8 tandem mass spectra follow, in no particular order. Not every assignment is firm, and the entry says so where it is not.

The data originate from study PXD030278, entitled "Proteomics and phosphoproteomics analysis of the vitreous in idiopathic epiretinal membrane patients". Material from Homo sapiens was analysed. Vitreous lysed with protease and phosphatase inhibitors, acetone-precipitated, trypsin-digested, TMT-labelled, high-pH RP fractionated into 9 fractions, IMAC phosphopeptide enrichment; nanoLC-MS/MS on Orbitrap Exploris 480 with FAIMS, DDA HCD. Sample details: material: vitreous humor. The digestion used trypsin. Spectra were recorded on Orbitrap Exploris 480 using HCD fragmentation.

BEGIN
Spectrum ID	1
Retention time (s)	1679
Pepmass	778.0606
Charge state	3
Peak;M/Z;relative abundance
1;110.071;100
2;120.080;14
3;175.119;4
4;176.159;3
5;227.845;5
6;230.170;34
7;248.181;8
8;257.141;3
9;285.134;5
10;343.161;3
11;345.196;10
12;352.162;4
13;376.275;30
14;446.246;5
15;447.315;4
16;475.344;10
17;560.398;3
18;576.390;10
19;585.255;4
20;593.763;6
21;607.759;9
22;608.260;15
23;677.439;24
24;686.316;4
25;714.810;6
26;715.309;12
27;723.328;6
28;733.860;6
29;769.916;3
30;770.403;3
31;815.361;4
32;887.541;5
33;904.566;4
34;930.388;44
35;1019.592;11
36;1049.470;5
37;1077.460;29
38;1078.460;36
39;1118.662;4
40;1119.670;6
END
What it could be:
- [+229.1629]-DTE[-18.0106]EEDFHVDQVTTVK[+229.1629] [0.40]
- [+229.1629]-DTEE[-18.0106]EDFHVDQVTTVK[+229.1629] [0.40]
- [+229.1629]-DTEEE[-18.0106]DFHVDQVTTVK[+229.1629] [0.05]
The fragments leave the site open.
Peak assignments for the first candidate:
110.07 imm. H
930.39 b(6)
1078.46 b(7) isotope
230.17 cleaved tag
376.28 y(1)
1077.46 b(7)
677.44 y(4)
120.08 imm. F
1019.59 y(7)
576.39 y(3)
475.34 y(2)
345.20 b(1)
607.76 b(8)^2+
714.81 b(10)^2+
285.13 int(FH)
446.25 b(2)
887.54 y(6)-17
904.57 y(6)
352.16 int(HVD)
1118.66 y(8)
686.32 b(4)
815.36 b(5)
343.16 int(VDQ)
257.14 int(FH-28)

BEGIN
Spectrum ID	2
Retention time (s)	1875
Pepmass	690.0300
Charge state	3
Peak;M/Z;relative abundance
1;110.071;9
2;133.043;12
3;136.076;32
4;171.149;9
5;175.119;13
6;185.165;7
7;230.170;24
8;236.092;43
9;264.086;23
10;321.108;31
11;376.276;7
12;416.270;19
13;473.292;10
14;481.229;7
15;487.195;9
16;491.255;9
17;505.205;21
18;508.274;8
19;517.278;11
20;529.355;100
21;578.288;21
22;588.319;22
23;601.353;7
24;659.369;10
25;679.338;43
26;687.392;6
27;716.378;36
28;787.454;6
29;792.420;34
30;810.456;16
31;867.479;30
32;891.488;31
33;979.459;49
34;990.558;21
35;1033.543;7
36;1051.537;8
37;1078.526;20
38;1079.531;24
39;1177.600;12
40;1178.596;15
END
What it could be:
- [+229.1629]-YGADK[+100.0160]DVVVLTSSQTR [0.90]
Modifications: a TMT 6/10/11-plex tag on the N-terminus and succinylation on K5
Backbone bonds with an ion: 8 of 15
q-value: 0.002
Peak assignments:
979.46 b(6)
679.34 y(6)
792.42 y(7)
136.08 imm. Y
891.49 y(8)
230.17 cleaved tag
1079.53 b(7) isotope
578.29 y(5)
990.56 y(9)
1078.53 b(7)
1178.60 b(8) isotope
175.12 y(1)
1177.60 b(8)
491.26 y(4)
481.23 b(6)-18^2+

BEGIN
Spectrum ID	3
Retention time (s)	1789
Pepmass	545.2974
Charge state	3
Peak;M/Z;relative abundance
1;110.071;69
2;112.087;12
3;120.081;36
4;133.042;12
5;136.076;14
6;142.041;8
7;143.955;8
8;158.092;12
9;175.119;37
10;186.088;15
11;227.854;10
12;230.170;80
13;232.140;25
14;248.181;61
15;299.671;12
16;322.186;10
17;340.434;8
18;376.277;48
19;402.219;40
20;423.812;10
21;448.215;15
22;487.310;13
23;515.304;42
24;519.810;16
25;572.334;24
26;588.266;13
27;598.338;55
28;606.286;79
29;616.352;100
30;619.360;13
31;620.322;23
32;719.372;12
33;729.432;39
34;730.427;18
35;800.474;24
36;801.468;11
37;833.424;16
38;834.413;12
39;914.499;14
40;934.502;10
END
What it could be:
- [+229.1629]-GDLTIANLGTSEGR at M+1 [0.99]
Modifications: a TMT 6/10/11-plex tag on the N-terminus
Backbone bonds with an ion: 10 of 13
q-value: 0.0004
Peak assignments:
616.35 b(4)
230.17 cleaved tag
606.29 y(6)
598.34 b(4)-18
515.30 b(3)
402.22 b(2)
729.43 b(5)
175.12 y(1)
232.14 y(2)
800.47 b(6)
186.09 int(AN)
448.22 y(4)
487.31 a(3)
158.09 y(1)-17
112.09 imm. R-17
719.37 y(7)

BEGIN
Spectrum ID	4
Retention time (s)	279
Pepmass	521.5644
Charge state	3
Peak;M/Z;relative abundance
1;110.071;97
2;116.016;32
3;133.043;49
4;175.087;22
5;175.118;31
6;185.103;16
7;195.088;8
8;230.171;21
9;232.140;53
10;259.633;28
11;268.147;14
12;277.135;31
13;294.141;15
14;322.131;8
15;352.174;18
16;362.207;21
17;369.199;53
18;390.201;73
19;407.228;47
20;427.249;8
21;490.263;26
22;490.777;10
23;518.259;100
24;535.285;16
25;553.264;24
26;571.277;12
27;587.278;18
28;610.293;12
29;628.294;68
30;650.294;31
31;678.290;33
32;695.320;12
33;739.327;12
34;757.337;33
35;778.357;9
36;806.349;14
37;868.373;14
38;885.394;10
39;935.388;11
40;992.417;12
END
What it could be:
- [+229.1629]-C[+57.0215]QC[+57.0215]QEGW[+15.9949]HGR [0.90]
Modifications: a TMT 6/10/11-plex tag on the N-terminus, carbamidomethylation on C1, carbamidomethylation on C3 and oxidation on W7
Backbone bonds with an ion: 9 of 9
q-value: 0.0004
Peak assignments:
518.26 b(2)
110.07 imm. H
390.20 b(1)
628.29 y(5)
232.14 y(2)
369.20 y(3)
133.04 imm. C(cam)
678.29 b(3)
757.34 y(6)
175.12 y(1)
650.29 a(3)
490.26 a(2)
553.26 y(4)-18
230.17 cleaved tag
362.21 a(1)
352.17 y(3)-17
185.10 y(3)^2+
806.35 b(4)
868.37 y(7)-17
739.33 y(6)-18
571.28 y(4)
992.42 b(6)
935.39 b(5)
885.39 y(7)
778.36 a(4)
195.09 int(HG)

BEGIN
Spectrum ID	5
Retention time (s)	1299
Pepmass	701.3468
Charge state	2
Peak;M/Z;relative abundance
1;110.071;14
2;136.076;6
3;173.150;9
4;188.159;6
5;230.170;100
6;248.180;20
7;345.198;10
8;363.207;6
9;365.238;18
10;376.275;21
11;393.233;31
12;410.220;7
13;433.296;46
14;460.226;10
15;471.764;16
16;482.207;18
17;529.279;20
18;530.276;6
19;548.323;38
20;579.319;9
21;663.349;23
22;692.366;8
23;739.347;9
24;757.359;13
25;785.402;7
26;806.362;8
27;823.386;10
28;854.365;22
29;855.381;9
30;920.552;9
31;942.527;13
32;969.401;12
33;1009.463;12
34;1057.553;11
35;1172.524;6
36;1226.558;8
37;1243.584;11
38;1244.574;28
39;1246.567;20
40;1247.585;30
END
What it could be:
- [+229.1629]-YWC[+57.0215]N[+0.9840]DGK[+229.1629] [0.99]
Modifications: a TMT 6/10/11-plex tag on the N-terminus, carbamidomethylation on C3, deamidation on N4 and a TMT 6/10/11-plex tag on K7
Backbone bonds with an ion: 6 of 6
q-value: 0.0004
Peak assignments:
230.17 cleaved tag
433.30 y(2)
548.32 y(3)
393.23 b(1)
663.35 y(4)
854.37 b(4)
376.28 y(1)
365.24 a(1)
969.40 b(5)
1009.46 y(6)
823.39 y(5)
579.32 b(2)
739.35 b(3)
806.36 y(5)-17
136.08 imm. Y

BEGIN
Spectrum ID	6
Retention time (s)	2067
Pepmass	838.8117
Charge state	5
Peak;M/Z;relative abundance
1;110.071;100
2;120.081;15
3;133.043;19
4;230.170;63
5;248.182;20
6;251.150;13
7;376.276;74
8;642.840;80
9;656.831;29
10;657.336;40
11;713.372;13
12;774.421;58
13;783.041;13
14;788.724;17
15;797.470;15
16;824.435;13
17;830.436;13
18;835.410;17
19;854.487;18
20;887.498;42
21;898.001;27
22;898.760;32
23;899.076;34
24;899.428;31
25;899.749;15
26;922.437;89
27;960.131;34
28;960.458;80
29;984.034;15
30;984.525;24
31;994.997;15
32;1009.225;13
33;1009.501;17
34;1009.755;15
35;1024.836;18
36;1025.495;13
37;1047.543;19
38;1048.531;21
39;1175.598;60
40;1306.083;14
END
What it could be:
- [+229.1629]-VQSTELC[+57.0215]AGHLAGGTDSC[+57.0215]QGDSGGPLVC[+57.0215]FEK[+229.1629]DK[+229.1629] with a sodium ion in place of a proton (+21.982 Da); the site is not settled [0.40]
Peak assignments:
110.07 imm. H
922.44 y(22)^3+
960.46 y(23)^3+ isotope
376.28 y(1)
230.17 cleaved tag
1175.60 b(9)
774.42 b(5)
887.50 b(6)
657.34 b(10)^2+ isotope
960.13 y(23)^3+
898.76 y(21)^3+
656.83 b(10)^2+
898.00 y(12)^2+
133.04 imm. C(cam)
1047.54 b(7)
854.49 y(11)^2+
1024.84 y(25)^3+
835.41 prec-17^5+
120.08 imm. F
797.47 y(9)^2+
984.03 y(14)^2+
713.37 b(11)^2+
251.15 int(HL)

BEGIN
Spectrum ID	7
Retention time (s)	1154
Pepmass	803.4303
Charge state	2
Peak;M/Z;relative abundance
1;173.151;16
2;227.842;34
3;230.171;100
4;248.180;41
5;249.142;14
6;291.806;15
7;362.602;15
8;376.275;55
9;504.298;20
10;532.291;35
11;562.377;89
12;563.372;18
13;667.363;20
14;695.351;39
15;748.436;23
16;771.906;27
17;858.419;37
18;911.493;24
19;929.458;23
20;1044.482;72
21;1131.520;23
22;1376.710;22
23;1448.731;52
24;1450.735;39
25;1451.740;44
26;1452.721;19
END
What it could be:
- [+229.1629]-GGSTYYADSVK[+229.1629] [0.99]
Modifications: a TMT 6/10/11-plex tag on the N-terminus and a TMT 6/10/11-plex tag on K11
Backbone bonds with an ion: 7 of 10
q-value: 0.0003
Peak assignments:
230.17 cleaved tag
562.38 y(3)
1044.48 b(8)
376.28 y(1)
695.35 b(5)
858.42 b(6)
532.29 b(4)
911.49 y(6)
1131.52 b(9)
748.44 y(5)
929.46 b(7)
667.36 a(5)
504.30 a(4)

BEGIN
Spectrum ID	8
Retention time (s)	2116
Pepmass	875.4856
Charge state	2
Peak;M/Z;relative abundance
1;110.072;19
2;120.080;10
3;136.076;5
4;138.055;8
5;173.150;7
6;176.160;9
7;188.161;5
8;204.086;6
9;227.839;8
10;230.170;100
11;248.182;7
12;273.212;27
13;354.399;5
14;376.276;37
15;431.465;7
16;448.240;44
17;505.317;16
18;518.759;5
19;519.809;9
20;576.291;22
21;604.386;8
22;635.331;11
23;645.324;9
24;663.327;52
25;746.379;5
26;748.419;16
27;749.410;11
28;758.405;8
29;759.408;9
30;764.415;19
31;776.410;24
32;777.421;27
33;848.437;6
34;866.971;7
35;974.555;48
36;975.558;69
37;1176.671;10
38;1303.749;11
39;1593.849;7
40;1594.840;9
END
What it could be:
- [+229.1629]-W[+31.9898]QSIPLC[+57.0215]VEK[+229.1629] [0.90]
Modifications: a TMT 6/10/11-plex tag on the N-terminus, dioxidation on W1, carbamidomethylation on C7 and a TMT 6/10/11-plex tag on K10
Backbone bonds with an ion: 8 of 9
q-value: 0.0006
Peak assignments:
230.17 cleaved tag
663.33 b(3)
974.56 y(6)
448.24 b(1)
376.28 y(1)
776.41 b(4)
576.29 b(2)
764.42 y(4)
748.42 a(4)
505.32 y(2)
635.33 a(3)
645.32 b(3)-18
758.41 b(4)-18
604.39 y(3)
866.97 prec-17^2+